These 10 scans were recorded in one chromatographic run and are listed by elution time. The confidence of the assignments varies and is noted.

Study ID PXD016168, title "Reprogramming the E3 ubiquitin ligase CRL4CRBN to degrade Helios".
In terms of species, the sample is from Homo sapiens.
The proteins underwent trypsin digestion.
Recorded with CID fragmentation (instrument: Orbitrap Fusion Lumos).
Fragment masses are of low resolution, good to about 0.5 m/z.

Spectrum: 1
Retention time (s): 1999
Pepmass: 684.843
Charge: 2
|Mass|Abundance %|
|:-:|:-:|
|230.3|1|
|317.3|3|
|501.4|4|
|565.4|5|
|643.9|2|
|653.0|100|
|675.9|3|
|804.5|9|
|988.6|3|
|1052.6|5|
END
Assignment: [TMT6plex]-SPGAFDM[Oxidation]SGVR - 0.60
Peak labels:
b1 317.3
y5 565.4
parent-H2O^2 675.9
b6 804.5
y10 1052.6

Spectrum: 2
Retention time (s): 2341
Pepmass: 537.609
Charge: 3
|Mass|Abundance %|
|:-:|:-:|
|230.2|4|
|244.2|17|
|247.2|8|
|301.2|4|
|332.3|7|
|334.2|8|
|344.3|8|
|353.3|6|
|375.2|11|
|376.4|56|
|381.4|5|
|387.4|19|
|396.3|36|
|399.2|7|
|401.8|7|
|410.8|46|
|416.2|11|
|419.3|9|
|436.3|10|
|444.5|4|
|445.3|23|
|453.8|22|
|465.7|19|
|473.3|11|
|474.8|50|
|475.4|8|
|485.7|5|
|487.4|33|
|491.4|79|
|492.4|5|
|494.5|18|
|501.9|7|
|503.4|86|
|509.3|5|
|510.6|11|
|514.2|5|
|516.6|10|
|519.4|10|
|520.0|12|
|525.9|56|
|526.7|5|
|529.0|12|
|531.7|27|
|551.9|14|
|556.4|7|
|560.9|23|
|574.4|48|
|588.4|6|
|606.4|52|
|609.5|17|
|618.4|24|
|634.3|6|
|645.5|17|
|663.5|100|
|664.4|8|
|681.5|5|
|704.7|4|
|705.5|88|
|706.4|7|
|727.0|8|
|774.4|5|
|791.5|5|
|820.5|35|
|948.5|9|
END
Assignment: [TMT6plex]-GSLSMDQGDDK[TMT6plex] - 0.99
Taxon: Homo sapiens
Peak labels:
y4^2 332.3
b5-H2O^2 344.3
b5^2 353.3
y1 376.4
y5-H2O^2 387.4
y5^2 396.3
b6-H2O^2 401.8
b6^2 410.8
y6^2 453.8
y2-H2O 473.3
b7^2 474.8
b3 487.4
y2 491.4
y2 isotope 492.4
b8-H2O^2 494.5
b8^2 503.4
y7^2 519.4
parent-H2O^3 531.7
b9-H2O^2 551.9
b4-H2O 556.4
b9^2 560.9
b4 574.4
y3-H2O 588.4
y3 606.4
b10-H2O^2 609.5
b10^2 618.4
y4-H2O 645.5
y4 663.5
y4 isotope 664.4
b5 705.5
b5 isotope 706.4
y5-NH3 774.4
y5 791.5
b6 820.5
b7 948.5

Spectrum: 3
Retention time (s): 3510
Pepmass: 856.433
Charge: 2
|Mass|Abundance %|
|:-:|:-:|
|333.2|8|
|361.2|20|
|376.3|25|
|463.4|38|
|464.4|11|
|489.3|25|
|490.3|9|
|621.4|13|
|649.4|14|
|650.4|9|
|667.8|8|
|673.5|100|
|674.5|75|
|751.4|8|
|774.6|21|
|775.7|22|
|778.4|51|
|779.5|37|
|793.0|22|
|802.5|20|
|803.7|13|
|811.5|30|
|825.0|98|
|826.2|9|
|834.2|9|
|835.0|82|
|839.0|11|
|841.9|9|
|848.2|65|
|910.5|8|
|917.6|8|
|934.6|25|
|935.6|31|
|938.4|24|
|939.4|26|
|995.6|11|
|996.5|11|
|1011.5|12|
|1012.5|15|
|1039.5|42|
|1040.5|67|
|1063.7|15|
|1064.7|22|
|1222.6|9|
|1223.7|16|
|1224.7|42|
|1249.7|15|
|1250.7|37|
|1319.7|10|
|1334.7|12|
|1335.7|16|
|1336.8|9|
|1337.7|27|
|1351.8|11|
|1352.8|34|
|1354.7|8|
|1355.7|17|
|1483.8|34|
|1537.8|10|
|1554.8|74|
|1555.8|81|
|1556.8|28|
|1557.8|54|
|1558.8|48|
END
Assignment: [TMT6plex]-MQC[Carbamidomethyl]EC[Carbamidomethyl]TPLSK[TMT6plex] - 0.99
Taxon: Homo sapiens
Peak labels:
a1 333.2
b1 361.2
y1 376.3
y2 463.4
y2 isotope 464.4
b2 489.3
b2 isotope 490.3
a3 621.4
b3 649.4
y4 673.5
y5 774.6
b4 778.4
a5 910.5
y6-NH3 917.6
y6 934.6
b5 938.4
b6 1039.5
y7 1063.7
y8 1223.7
b8 1249.7
b9-NH3 1319.7
y9-NH3 1334.7
y9 1351.8

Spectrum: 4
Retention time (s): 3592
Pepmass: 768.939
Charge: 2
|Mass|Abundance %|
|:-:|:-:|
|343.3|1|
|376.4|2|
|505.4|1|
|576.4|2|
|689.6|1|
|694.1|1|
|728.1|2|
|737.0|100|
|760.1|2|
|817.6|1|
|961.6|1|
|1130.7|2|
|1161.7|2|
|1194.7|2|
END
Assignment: [TMT6plex]-LTM[Oxidation]EQIAEK[TMT6plex] - 0.90
Taxon: Homo sapiens
Peak labels:
b1 343.3
y1 376.4
y2 505.4
y3 576.4
b6 961.6
b8 1161.7

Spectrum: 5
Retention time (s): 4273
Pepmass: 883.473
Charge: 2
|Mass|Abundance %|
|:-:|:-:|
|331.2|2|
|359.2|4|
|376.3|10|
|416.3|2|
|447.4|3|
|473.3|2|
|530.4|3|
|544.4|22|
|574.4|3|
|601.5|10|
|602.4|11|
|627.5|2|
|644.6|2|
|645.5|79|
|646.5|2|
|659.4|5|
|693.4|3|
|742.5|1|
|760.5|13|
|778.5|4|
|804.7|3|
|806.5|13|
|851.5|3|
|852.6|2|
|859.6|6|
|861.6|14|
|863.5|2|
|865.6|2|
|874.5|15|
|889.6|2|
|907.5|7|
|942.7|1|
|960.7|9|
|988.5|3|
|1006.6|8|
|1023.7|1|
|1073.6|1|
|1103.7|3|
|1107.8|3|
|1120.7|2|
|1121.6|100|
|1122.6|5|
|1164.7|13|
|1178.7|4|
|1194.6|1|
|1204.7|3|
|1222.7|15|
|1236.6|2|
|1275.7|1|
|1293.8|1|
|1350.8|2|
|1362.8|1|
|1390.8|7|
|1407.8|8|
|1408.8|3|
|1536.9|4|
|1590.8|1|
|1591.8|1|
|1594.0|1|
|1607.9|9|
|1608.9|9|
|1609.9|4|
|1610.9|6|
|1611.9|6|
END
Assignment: [TMT6plex]-EGGEGFTVDTPAK[TMT6plex] - 0.99
Taxon: Homo sapiens
Peak labels:
b1 359.2
y1 376.3
b2 416.3
y2 447.4
b3 473.3
y3 544.4
a4 574.4
b4 602.4
y4-H2O 627.5
y4 645.5
y4 isotope 646.5
b5 659.4
y5-H2O 742.5
y5 760.5
a6 778.5
b6 806.5
y6 859.6
parent-H2O^2 874.5
b7-H2O 889.6
b7 907.5
y7 960.7
b8-H2O 988.5
b8 1006.6
b9-H2O 1103.7
y8 1107.8
b9 1121.6
b9 isotope 1122.6
y9 1164.7
b10-H2O 1204.7
b10 1222.7
y11 1350.8
y12 1407.8
y12 isotope 1408.8

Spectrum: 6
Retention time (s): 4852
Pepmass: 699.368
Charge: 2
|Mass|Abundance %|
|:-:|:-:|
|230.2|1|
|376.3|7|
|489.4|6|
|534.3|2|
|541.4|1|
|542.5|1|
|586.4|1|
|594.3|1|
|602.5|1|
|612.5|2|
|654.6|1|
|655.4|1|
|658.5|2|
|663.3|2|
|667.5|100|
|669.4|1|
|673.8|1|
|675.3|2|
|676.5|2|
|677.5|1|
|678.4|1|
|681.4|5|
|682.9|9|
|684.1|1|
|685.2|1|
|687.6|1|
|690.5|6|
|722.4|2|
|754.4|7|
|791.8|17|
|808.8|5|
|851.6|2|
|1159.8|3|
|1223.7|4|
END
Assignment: [TMT6plex]-AM[Oxidation]VEFATLDR - 0.90
Taxon: Homo sapiens
Peak labels:
parent-H2O^2 690.5
b9 1223.7

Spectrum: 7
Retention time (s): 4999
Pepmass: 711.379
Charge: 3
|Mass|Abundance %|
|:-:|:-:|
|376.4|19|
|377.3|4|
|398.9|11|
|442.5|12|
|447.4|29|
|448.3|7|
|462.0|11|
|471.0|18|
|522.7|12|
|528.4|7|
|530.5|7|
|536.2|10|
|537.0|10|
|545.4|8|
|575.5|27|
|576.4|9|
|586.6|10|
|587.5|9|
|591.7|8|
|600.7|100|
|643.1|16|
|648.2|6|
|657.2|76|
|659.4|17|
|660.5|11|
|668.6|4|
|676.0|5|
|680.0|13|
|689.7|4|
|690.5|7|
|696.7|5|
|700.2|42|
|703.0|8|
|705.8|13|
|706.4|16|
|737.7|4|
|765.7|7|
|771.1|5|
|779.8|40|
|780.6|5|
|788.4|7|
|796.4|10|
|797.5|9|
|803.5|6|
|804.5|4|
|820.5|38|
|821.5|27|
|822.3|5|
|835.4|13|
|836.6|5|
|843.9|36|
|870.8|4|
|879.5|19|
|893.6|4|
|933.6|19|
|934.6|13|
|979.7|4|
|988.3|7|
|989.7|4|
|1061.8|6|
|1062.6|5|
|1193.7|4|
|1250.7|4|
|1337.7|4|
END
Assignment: [TMT6plex]-AGAVMHSGMQINMQAK[TMT6plex] - 0.99
Taxon: Homo sapiens
Peak labels:
y1 376.4
y1 isotope 377.3
b6^2 398.9
b7^2 442.5
y2 447.4
y2 isotope 448.3
b8-H2O^2 462.0
b8^2 471.0
b4 528.4
b9^2 536.2
y3 575.5
y3 isotope 576.4
b10^2 600.7
b11^2 657.2
b5 659.4
parent-H2O^3 705.8
y4 706.4
y11^2 737.7
b13^2 779.8
b6 796.4
y5 820.5
b14^2 843.9
y6 933.6
y6 isotope 934.6
y7 1061.8
y7 isotope 1062.6

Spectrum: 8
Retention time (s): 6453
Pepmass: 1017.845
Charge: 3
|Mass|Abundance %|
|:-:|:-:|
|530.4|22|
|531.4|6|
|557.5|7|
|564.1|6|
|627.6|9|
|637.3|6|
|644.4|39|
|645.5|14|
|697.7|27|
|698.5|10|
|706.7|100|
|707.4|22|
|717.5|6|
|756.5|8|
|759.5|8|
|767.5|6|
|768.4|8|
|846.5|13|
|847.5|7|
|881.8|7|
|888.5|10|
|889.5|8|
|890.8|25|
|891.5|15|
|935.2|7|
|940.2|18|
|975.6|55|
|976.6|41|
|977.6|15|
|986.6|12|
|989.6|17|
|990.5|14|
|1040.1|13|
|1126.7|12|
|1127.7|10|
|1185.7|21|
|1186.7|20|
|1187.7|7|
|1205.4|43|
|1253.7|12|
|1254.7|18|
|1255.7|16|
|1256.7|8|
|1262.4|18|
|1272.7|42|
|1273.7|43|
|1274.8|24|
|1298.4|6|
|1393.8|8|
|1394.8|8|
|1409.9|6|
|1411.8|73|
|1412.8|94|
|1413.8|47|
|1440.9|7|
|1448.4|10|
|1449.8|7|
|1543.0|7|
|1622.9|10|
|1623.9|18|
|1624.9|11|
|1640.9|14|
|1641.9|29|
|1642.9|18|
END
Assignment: [TMT6plex]-EVVC[Carbamidomethyl]EEPLSPATVPGMHTEDNPGK[TMT6plex] - 0.99
Taxon: Homo sapiens
Peak labels:
y3 530.4
y3 isotope 531.4
b3 557.5
y8^2 564.1
y4-NH3 627.6
y4 644.4
y4 isotope 645.5
y11^2 706.7
b4 717.5
y5 759.5
b5 846.5
b5 isotope 847.5
y6 888.5
y15^2 890.8
b6 975.6
b6 isotope 976.6
y7 989.6
y8 1126.7
y8 isotope 1127.7
b8 1185.7
b8 isotope 1186.7
b9-H2O 1254.7
b9-H2O isotope 1255.7
b9 1272.7
y11-H2O 1393.8
y11-NH3 1394.8
y11 1411.8
a11 1412.8
b11 1440.9
b13-H2O 1622.9
b13 1640.9

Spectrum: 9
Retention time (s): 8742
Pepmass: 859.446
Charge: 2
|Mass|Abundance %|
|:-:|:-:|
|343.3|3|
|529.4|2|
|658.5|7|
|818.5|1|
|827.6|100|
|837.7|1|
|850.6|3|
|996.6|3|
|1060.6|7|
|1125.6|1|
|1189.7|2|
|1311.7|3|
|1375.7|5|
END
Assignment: [TMT6plex]-IWEPTYTIM[Oxidation]YR - 0.90
Taxon: Homo sapiens
Peak labels:
b1 343.3
b2 529.4
b3 658.5
parent-H2O^2 850.6
y8 1060.6
y9 1189.7
y10 1375.7

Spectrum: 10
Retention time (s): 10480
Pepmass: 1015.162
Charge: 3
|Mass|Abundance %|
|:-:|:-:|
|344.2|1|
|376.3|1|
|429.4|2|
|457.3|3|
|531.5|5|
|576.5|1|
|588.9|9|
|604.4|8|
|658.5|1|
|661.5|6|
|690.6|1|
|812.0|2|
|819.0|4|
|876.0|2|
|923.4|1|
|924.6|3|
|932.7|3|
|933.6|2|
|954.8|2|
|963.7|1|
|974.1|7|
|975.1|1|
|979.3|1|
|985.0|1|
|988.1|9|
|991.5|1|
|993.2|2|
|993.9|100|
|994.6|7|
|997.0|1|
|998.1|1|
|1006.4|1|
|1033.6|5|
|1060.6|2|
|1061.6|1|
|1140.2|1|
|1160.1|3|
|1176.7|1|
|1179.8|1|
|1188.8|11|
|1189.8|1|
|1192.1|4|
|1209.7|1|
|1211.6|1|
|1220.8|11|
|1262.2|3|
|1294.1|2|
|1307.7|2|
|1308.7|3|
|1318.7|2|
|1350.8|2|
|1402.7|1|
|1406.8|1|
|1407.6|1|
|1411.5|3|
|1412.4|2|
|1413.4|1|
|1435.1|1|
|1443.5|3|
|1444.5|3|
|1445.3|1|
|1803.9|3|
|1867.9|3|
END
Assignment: [TMT6plex]-NLFPC[Carbamidomethyl]GDSM[Oxidation]VC[Carbamidomethyl]IIDDREDVWK[TMT6plex] - 0.90
Taxon: Homo sapiens
Peak labels:
b2 457.3
y6^2 531.5
y7^2 588.9
b3 604.4
y3 661.5
b7 1033.6
b18^2 1192.1
y18^2 1220.8
y19^2 1294.1
b14 1867.9